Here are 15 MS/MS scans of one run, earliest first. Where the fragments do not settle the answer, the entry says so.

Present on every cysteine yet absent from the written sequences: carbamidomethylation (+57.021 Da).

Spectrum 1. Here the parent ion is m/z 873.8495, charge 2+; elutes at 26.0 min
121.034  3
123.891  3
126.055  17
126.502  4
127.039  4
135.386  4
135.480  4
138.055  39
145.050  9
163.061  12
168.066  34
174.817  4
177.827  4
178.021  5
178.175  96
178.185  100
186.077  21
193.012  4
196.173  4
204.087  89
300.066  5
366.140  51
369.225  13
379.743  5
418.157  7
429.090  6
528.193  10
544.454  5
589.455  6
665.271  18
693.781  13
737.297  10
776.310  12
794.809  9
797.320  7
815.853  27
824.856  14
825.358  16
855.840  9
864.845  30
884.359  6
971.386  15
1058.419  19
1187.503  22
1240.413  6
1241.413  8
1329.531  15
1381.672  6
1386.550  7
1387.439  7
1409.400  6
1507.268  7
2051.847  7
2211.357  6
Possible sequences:
* ASDSGPSSSSSSSSS(+79.97)PPR (prob. 0.70)
* ASDSGPSSSSSSSS(+79.97)SPPR (prob. 0.15)
* ASDSGPSSSSSSS(+79.97)SSPPR (prob. 0.10)
Too few site-determining ions to place the modification firmly.
Peak annotations (best match): 369.23 = y3, 418.16 = b5, 665.27 = y13²⁺, 693.78 = y14²⁺, 737.30 = y15²⁺, 776.31 = b9, 794.81 = y16²⁺, 797.32 = y7, 824.86 = p-H3PO4²⁺, 825.36 = p-H3PO4²⁺ iso1, 864.85 = p-H2O²⁺, 884.36 = y8, 971.39 = y9, 1058.42 = y10, 1329.53 = y13, 1386.55 = y14

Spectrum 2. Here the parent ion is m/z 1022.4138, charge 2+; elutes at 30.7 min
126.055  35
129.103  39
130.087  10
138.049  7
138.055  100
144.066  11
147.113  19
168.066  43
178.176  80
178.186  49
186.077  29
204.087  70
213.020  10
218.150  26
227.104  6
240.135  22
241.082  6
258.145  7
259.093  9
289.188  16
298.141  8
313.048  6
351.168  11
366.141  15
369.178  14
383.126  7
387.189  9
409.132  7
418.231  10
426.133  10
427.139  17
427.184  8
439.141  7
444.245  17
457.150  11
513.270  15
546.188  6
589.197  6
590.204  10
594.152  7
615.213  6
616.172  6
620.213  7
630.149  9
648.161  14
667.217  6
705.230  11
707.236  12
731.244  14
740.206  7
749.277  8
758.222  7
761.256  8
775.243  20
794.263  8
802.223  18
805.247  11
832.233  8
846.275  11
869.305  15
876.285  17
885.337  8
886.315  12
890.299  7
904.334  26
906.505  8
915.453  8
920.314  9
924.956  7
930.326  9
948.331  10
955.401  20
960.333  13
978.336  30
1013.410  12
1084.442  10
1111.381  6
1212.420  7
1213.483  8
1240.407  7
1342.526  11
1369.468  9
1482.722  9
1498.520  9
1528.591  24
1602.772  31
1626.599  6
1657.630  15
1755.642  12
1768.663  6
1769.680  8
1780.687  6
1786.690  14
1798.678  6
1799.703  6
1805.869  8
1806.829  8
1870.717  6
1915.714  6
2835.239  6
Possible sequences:
* EKEEGEEEEGAEEEEAAK + a sodium ion in place of a proton (+21.982 Da) (site open) (prob. 0.90)
Protein's organism: Mus musculus
Peak annotations: 129.10 = y1-H2O, 130.09 = y1-NH3, 147.11 = y1, 218.15 = y2, 240.14 = b2-H2O, 258.15 = b2, 289.19 = y3, 369.18 = b3-H2O, 387.19 = b3, 409.13 = int. EGAE(+21.98), 418.23 = y4, 749.28 = b13²⁺, 885.34 = y16-NH3²⁺, 955.40 = y9, 1013.41 = p-H2O²⁺, 1084.44 = y10, 1213.48 = y11, 1342.53 = y12, 1528.59 = y14, 1626.60 = b14, 1657.63 = y15, 1755.64 = b15, 1768.66 = y16-H2O, 1769.68 = y16-H2O iso1, 1786.69 = y16

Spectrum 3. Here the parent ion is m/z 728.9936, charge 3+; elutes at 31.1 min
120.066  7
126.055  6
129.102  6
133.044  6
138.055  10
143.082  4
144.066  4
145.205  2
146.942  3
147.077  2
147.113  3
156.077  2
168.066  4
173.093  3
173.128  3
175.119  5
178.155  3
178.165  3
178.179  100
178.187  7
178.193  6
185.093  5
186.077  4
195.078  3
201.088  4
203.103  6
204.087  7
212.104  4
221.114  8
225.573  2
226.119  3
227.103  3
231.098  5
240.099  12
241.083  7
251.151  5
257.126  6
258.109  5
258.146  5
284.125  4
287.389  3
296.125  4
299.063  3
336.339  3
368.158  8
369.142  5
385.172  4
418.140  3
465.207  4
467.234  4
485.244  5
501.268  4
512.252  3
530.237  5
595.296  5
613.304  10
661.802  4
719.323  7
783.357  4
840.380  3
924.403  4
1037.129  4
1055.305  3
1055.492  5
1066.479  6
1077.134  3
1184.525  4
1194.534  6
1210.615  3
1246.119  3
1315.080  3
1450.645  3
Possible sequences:
* AACEQLHQQQQQQQEETT (prob. 0.90)
Modified residues: only the fixed ones | Protein's organism: Mus musculus
Peak annotations: 120.07 = y1, 133.04 = Imm-C(cam), 143.08 = b2, 203.10 = y2-H2O, 221.11 = y2, 661.80 = b11²⁺, 1066.48 = b9, 1194.53 = b10, 1450.65 = b12

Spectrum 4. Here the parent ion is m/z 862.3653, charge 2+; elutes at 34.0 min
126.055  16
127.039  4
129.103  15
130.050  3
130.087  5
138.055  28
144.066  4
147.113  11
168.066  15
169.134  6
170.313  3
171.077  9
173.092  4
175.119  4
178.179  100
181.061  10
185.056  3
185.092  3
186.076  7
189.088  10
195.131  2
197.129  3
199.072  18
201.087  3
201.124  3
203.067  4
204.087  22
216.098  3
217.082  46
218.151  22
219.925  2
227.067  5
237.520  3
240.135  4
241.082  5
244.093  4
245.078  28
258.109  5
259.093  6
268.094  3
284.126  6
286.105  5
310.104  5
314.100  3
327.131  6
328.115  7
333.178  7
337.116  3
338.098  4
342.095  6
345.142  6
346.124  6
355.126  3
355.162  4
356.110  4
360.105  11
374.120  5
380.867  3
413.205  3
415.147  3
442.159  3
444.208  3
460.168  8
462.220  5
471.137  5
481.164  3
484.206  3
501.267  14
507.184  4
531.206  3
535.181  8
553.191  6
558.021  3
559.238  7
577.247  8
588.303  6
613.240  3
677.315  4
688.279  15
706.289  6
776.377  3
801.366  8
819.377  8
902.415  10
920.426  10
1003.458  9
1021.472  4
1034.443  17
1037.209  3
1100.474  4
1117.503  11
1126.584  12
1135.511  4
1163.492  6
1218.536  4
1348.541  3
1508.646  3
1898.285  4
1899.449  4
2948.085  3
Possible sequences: not identified

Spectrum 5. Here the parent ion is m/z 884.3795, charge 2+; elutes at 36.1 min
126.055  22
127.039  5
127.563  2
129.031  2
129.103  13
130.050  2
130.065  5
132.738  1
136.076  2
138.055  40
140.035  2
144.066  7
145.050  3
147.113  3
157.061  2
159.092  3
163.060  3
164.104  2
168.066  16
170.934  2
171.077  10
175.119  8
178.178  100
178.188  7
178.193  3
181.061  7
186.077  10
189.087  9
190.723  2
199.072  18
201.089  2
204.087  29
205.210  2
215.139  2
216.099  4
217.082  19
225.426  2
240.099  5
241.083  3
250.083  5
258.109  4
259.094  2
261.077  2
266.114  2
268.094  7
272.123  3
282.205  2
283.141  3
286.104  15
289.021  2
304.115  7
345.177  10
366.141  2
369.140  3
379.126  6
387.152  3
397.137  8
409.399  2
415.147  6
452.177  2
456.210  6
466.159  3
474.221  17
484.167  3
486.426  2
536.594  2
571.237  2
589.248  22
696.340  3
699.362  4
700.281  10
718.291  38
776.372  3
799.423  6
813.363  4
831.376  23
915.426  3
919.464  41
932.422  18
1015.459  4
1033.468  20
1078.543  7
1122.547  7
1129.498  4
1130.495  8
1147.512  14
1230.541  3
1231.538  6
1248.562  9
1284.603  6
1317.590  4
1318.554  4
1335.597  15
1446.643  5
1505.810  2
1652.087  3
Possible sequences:
* ESSESTNTTIEDED(-18.01)TK (prob. 0.75)
* ESSESTNTTIEDEDT(-18.01)K (prob. 0.15)
Too few site-determining ions to place the modification firmly.
Peak annotations (best match): 129.10 = y1-H2O, 147.11 = y1, 189.09 = a2, 199.07 = b2-H2O, 215.14 = int. TI, 216.10 = int. TN, 217.08 = b2, 286.10 = b3-H2O, 304.12 = b3, 345.18 = y3, 415.15 = b4-H2O, 456.21 = y4-H2O, 474.22 = y4, 571.24 = y5-H2O, 589.25 = y5, 700.28 = y6-H2O, 718.29 = y6, 813.36 = y7-H2O, 831.38 = y7, 932.42 = y8, 1015.46 = y9-H2O, 1033.47 = y9, 1129.50 = y10-H2O, 1130.50 = y10-NH3, 1147.51 = y10, 1230.54 = y11-H2O, 1231.54 = y11-NH3, 1248.56 = y11, 1317.59 = y12-H2O, 1335.60 = y12

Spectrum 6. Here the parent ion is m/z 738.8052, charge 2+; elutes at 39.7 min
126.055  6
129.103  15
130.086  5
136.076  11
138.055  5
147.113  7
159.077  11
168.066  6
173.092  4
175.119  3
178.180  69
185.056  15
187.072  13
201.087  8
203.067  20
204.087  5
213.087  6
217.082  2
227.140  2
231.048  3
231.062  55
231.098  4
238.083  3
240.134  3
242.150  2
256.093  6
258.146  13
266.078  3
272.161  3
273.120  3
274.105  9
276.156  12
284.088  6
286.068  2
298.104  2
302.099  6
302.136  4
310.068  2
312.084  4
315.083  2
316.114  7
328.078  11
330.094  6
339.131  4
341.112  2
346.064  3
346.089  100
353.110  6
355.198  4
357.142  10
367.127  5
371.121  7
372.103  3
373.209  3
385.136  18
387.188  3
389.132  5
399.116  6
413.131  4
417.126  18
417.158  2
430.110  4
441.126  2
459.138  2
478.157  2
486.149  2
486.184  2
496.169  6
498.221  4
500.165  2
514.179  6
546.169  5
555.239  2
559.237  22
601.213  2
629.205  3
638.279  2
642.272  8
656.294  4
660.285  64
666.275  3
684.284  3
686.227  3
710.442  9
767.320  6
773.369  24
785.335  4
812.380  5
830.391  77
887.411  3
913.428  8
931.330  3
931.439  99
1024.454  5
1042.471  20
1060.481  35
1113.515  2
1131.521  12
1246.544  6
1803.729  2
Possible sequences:
* DDDAETGLTD(-18.01)GEEK (prob. 0.35)
* DDDAETGLTDGE(-18.01)EK (prob. 0.35)
* DDDAETGLTDGEE(-18.01)K (prob. 0.20)
Too few site-determining ions to place the modification firmly.
Peak annotations (best match): 129.10 = y1-H2O, 130.09 = y1-NH3, 147.11 = y1, 159.08 = int. TG, 173.09 = int. AE-CO, 187.07 = int. DA, 201.09 = int. AE, 203.07 = a2, 213.09 = int. ET-H2O, 231.06 = b2, 231.10 = int. ET, 238.08 = int. TD(-18.01)G-H2O, 256.09 = int. TD(-18.01)G, 258.15 = y2-H2O, 266.08 = int. D(-18.01)GE-H2O, 272.16 = int. TGL, 276.16 = y2, 284.09 = int. D(-18.01)GE, 298.10 = int. DAE-H2O, 302.10 = int. DDA, 302.14 = int. AET, 316.11 = int. DAE, 328.08 = b3-H2O, 346.09 = b3, 373.21 = int. TGLT, 385.14 = int. TD(-18.01)GE, 387.19 = y7²⁺, 389.13 = a4, 399.12 = b4-H2O, 413.13 = int. D(-18.01)GEE, 417.13 = b4, 546.17 = b5, 559.24 = y5, 629.21 = b6-H2O, 642.27 = y6-H2O, 660.29 = y6, 686.23 = b7-H2O, 773.37 = y7, 812.38 = y8-H2O, 830.39 = y8, 913.43 = y9-H2O, 931.44 = y9, 1042.47 = y10-H2O, 1060.48 = y10, 1113.52 = y11-H2O, 1131.52 = y11, 1246.54 = y12

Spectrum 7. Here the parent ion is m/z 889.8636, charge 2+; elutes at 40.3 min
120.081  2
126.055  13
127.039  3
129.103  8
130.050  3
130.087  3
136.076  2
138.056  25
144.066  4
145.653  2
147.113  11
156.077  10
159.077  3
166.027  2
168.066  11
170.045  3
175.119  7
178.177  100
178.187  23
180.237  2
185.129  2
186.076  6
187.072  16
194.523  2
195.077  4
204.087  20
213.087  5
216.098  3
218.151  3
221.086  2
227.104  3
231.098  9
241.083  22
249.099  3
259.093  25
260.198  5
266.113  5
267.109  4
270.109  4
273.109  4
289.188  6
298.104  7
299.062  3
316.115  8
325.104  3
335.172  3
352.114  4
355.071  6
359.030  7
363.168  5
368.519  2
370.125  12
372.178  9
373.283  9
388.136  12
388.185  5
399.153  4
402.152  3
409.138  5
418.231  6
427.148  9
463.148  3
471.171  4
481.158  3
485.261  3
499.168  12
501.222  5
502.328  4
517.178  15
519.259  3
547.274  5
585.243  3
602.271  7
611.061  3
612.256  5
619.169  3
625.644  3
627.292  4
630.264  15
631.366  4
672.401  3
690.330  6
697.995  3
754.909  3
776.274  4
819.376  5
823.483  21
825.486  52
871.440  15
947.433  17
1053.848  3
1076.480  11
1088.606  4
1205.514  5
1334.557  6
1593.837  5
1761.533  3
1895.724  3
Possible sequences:
* EEGEEEEGAEE(+14.02)EEAAK (prob. 0.85)
Modified residues: methylation on E11 | Protein's organism: Mus musculus
Peak annotations: 129.10 = y1-H2O, 130.09 = y1-NH3, 147.11 = y1, 218.15 = y2, 231.10 = a2, 241.08 = b2-H2O, 259.09 = b2, 289.19 = y3, 298.10 = b3-H2O, 316.12 = b3, 370.13 = int. EEE-H2O, 388.14 = int. EEE, 402.15 = int. EE(+14.02)E, 418.23 = y4, 427.15 = b4-H2O, 517.18 = int. EEEE, 547.27 = y5, 690.33 = y6, 819.38 = y7, 947.43 = y9, 1076.48 = y10, 1205.51 = y11, 1334.56 = y12

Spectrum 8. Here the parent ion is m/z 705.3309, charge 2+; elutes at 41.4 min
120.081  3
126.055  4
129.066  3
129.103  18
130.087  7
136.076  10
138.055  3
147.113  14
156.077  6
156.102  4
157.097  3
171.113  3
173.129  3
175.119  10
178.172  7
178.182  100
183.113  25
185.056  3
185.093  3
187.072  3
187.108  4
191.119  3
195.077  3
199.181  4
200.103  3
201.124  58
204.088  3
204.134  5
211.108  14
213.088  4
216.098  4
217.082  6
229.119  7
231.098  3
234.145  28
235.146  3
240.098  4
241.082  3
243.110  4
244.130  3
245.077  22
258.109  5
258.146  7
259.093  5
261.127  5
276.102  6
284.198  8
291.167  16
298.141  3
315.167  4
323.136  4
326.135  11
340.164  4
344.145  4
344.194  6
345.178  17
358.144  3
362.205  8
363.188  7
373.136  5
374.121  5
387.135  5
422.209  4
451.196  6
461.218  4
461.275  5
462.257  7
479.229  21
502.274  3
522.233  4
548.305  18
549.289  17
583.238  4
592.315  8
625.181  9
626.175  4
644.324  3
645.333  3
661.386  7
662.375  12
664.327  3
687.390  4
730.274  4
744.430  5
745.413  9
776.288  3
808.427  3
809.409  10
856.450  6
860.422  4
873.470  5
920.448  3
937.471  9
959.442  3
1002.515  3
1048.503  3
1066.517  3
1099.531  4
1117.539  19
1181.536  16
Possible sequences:
* EVDEQM(+15.99)LSVQ(+0.98)SK (prob. 0.70)
Peak annotations: 129.10 = y1-H2O, 130.09 = y1-NH3, 147.11 = y1, 201.12 = a2, 211.11 = b2-H2O, 229.12 = b2, 234.15 = y2, 326.14 = b3-H2O, 344.15 = b3, 345.18 = y3-H2O, 363.19 = y3, 373.14 = int. DEQ, 462.26 = y4, 549.29 = y5, 583.24 = b5-H2O, 662.38 = y6, 730.27 = b6-H2O, 745.41 = y7-CH4SO, 809.41 = y7, 873.47 = y8-CH4SO, 920.45 = y8-NH3, 937.47 = y8, 1002.52 = y9-CH4SO, 1048.50 = y9-H2O, 1066.52 = y9, 1117.54 = y10-CH4SO, 1181.54 = y10

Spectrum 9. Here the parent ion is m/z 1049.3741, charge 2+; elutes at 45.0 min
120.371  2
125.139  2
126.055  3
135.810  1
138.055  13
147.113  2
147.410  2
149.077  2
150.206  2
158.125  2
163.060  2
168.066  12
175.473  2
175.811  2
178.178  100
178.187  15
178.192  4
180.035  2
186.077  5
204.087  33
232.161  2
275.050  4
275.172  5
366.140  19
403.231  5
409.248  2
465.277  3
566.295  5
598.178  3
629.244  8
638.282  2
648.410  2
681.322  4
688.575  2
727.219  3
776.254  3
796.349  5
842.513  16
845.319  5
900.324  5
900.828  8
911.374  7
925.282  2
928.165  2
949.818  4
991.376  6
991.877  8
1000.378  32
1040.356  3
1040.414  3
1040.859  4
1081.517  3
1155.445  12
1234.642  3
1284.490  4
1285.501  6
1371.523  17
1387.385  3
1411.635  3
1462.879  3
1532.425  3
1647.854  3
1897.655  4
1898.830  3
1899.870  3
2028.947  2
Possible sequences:
* SLDS(+79.97)DESEDEDDDYQQK (prob. 0.95)
Modified residues: phosphorylation on S4 | Protein's organism: Mus musculus
Peak annotations: 147.11 = y1, 275.17 = y2, 403.23 = y3, 566.30 = y4, 598.18 = b5, 629.24 = b6-H3PO4, 681.32 = y5, 727.22 = b6, 796.35 = y6, 845.32 = b8-H3PO4, 900.32 = y15-H3PO4²⁺, 900.83 = y15-H3PO4²⁺ iso1, 911.37 = y7, 925.28 = b8-H2O, 1000.38 = p-H3PO4²⁺, 1040.36 = p-H2O²⁺, 1040.41 = y8, 1040.86 = p-NH3²⁺, 1155.45 = y9, 1284.49 = y10, 1285.50 = y10 iso1, 1371.52 = y11

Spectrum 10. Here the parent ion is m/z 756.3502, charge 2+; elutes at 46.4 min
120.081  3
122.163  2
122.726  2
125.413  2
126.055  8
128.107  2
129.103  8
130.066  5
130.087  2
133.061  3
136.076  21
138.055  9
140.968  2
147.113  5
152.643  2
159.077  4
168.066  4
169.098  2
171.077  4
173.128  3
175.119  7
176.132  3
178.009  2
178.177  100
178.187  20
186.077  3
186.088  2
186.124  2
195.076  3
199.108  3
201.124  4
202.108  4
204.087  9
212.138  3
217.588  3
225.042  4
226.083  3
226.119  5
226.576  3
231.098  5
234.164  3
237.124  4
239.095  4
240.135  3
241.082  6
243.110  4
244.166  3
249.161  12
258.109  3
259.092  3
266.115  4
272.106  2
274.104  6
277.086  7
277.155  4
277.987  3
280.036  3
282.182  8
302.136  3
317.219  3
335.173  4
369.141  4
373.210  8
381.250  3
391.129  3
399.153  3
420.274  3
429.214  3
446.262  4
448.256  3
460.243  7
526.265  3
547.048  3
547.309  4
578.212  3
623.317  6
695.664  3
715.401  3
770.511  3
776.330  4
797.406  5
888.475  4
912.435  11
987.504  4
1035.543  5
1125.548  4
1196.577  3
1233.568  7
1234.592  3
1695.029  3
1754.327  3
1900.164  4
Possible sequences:
* EEQNVDSYTEAVK (prob. 0.98)
Modified residues: none
Peak annotations: 129.10 = y1-H2O, 130.09 = y1-NH3, 136.08 = Imm-Y, 147.11 = y1, 231.10 = a2, 241.08 = b2-H2O, 259.09 = b2, 317.22 = y3, 369.14 = b3-H2O, 446.26 = y4, 547.31 = y5, 797.41 = y7, 912.44 = y8, 1125.55 = y10

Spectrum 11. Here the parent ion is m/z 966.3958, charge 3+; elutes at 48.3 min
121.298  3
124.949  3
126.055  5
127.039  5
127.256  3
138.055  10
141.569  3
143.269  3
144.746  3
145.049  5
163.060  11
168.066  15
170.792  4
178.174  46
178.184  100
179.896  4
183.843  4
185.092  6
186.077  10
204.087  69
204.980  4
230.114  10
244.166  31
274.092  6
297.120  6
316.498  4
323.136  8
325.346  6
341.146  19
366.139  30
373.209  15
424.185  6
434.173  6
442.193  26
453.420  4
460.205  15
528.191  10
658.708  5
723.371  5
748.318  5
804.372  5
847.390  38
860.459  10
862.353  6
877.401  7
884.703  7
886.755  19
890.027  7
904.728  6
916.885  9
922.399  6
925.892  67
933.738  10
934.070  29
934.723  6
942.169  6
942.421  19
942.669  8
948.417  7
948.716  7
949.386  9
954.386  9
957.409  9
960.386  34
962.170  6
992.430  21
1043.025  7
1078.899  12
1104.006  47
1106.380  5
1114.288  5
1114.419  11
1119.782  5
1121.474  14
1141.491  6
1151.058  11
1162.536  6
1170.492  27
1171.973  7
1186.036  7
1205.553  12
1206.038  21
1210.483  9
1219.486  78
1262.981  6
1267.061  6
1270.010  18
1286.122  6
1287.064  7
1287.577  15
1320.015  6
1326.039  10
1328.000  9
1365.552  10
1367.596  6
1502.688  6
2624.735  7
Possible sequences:
* ETQTPLATHQS(+79.97)EEDEEDEEM(+15.99)VEPK (prob. 0.60)
* ETQTPLAT(+79.97)HQSEEDEEDEEM(+15.99)VEPK (prob. 0.25)
Too few site-determining ions to place the modification firmly.
Protein's organism: Mus musculus
Peak annotations (best match): 244.17 = y2, 341.15 = b3-H2O, 373.21 = y3, 442.19 = b4-H2O, 460.21 = b4, 723.37 = b7-H2O, 877.40 = y7, 933.74 = p-H3PO4³⁺, 934.07 = p-H3PO4³⁺ iso1, 960.39 = p-H2O³⁺, 992.43 = y8, 1078.90 = y17²⁺, 1114.42 = y18²⁺, 1121.47 = y9, 1170.49 = y20-H3PO4²⁺, 1210.48 = y20-H2O²⁺, 1219.49 = y20²⁺, 1262.98 = b21²⁺, 1270.01 = y21²⁺, 1365.55 = y11

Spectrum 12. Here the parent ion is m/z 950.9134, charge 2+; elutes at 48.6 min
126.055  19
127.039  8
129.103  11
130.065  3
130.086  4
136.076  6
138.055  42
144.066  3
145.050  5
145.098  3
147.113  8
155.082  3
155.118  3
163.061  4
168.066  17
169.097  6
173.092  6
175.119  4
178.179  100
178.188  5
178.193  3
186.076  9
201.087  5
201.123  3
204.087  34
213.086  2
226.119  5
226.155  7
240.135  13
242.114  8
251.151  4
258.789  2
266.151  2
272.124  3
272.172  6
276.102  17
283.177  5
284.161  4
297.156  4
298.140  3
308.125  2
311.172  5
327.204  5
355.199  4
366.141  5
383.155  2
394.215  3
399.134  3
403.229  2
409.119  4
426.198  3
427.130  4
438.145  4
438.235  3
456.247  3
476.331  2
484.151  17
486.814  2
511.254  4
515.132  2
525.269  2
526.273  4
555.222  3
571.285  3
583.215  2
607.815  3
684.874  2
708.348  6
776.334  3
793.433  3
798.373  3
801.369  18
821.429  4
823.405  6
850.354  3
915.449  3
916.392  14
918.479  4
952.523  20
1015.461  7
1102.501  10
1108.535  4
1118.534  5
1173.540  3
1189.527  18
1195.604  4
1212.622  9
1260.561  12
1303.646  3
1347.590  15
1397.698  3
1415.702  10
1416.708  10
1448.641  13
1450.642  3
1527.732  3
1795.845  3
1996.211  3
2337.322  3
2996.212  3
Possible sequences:
* TAS(+79.97)LTSASSVDGSRPQPC (prob. 0.95)
Modified residues: phosphorylation on S3 | Protein's organism: Mus musculus
Peak annotations: 145.10 = a2, 155.08 = b2-H2O, 173.09 = b2, 242.11 = b3-H3PO4, 272.12 = int. VDG, 276.10 = y2, 355.20 = b4-H3PO4, 456.25 = b5-H3PO4, 801.37 = y7, 916.39 = y8, 1015.46 = y9, 1102.50 = y10, 1189.53 = y11, 1260.56 = y12, 1347.59 = y13, 1448.64 = y14, 1527.73 = b16-H3PO4

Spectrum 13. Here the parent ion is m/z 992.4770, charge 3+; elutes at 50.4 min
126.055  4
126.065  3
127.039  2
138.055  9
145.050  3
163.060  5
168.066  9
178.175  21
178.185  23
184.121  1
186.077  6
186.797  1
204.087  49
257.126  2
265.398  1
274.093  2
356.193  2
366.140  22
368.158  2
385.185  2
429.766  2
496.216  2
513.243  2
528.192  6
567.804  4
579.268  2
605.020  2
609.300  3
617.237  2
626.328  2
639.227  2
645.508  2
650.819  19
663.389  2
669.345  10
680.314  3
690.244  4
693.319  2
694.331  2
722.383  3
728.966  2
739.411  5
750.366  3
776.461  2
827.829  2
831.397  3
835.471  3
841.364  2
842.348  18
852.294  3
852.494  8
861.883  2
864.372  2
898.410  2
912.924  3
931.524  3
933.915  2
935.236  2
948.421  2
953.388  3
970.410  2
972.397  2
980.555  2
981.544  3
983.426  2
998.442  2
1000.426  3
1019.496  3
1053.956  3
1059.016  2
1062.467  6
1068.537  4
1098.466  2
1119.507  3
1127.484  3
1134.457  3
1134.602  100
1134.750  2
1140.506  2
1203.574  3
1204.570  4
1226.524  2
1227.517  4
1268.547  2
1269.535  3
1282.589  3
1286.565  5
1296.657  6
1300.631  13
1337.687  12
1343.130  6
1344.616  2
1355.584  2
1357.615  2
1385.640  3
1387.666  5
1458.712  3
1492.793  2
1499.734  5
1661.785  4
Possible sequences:
* QQQQLLIQQQQQQQQ(+0.98)QQPQQN(+0.98)HMS (prob. 0.30)
* QQQQLLIQQQQQQQ(+0.98)QQQPQQ(+0.98)NHMS (prob. 0.20)
* QQQQLLIQQQQQQQQ(+0.98)QQPQQ(+0.98)NHMS (prob. 0.15)
* QQQQLLIQQQQQQ(+0.98)QQQQPQQ(+0.98)NHMS (prob. 0.05)
Too few site-determining ions to place the modification firmly.
Peak annotations (best match): 257.13 = b2, 368.16 = b3-NH3, 385.19 = b3, 496.22 = b4-NH3, 513.24 = b4, 609.30 = b5-NH3, 617.24 = y5, 626.33 = b5, 722.38 = b6-NH3, 739.41 = b6, 835.47 = b7-NH3, 842.35 = y7, 852.49 = b7, 953.39 = y8-NH3, 970.41 = y8, 980.56 = b8, 998.44 = y16²⁺, 1053.96 = y17-NH3²⁺, 1062.47 = y17²⁺, 1098.47 = y9, 1227.52 = y10, 1492.79 = b12

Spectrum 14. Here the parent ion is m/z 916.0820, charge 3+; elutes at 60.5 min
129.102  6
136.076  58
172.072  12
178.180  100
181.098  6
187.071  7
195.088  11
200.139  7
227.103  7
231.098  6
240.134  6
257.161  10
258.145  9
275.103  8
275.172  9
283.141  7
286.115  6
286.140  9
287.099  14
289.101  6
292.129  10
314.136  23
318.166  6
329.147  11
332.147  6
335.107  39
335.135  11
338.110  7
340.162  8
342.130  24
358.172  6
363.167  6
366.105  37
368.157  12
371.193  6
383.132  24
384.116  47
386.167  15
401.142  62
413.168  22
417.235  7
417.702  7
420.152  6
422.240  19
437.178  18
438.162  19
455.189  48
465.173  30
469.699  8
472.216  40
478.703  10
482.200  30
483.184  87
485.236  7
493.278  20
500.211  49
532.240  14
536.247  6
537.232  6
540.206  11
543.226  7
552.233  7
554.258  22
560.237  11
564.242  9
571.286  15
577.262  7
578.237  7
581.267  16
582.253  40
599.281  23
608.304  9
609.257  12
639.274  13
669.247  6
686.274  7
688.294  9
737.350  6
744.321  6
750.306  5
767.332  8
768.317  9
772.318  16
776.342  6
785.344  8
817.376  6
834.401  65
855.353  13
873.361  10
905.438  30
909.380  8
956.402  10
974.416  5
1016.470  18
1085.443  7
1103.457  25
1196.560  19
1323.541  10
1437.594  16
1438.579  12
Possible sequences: no peptide assigned

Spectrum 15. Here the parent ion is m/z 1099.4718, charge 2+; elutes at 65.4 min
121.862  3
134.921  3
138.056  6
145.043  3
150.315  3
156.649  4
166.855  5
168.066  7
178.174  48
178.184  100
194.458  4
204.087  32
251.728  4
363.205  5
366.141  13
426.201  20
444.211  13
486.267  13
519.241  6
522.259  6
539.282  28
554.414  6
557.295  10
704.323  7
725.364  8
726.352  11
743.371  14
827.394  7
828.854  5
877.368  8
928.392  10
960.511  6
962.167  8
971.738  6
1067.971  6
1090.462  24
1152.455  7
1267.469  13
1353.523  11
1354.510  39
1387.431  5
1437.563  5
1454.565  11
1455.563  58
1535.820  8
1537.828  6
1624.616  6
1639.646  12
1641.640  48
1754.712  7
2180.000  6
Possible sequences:
* DNLTLWTSDM(+15.99)QGDGEEQN(+0.98)K (prob. 0.65)
* DNLTLWTSDM(+15.99)QGDGEEQ(+0.98)NK (prob. 0.25)
Too few site-determining ions to place the modification firmly.
Peak annotations (best match): 426.20 = b4-H2O, 444.21 = b4, 519.24 = y4, 539.28 = b5-H2O, 557.30 = b5, 725.36 = b6-H2O, 726.35 = b6-NH3, 743.37 = b6, 827.39 = b7-NH3, 877.37 = y8, 928.39 = y16²⁺, 1090.46 = p-H2O²⁺, 1152.46 = y10, 1267.47 = y11, 1354.51 = y12, 1437.56 = y13-H2O, 1455.56 = y13, 1624.62 = y14-NH3, 1641.64 = y14, 1754.71 = y15

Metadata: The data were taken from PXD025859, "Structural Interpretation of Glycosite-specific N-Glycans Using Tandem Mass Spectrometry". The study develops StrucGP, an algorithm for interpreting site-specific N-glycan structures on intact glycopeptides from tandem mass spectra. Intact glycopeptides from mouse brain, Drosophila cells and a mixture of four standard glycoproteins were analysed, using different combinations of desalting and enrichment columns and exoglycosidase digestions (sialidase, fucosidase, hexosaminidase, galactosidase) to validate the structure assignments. The sample: organism: Mus musculus; material: brain; treatment: fucosidase. Digestion was done with trypsin. Tandem mass spectra were obtained on Orbitrap Fusion Lumos by means of HCD fragmentation.